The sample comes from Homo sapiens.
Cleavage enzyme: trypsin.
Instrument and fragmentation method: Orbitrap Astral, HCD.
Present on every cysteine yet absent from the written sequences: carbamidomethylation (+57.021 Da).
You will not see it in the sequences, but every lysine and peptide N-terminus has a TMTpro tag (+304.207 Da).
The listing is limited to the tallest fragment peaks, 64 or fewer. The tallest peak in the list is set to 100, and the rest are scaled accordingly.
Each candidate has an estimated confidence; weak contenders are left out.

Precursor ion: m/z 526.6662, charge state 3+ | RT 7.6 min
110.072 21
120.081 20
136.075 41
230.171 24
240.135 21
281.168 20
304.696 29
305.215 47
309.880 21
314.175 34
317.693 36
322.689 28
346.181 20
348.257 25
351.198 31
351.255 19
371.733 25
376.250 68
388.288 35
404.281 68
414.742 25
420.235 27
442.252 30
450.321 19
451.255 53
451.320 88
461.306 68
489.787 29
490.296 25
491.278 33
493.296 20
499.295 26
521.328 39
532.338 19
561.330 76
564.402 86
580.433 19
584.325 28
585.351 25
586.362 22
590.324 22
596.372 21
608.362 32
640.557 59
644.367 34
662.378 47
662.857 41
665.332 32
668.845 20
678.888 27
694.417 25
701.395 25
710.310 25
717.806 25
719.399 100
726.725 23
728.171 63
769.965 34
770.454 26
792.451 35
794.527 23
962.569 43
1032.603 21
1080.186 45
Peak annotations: -
Plausible peptides: unidentified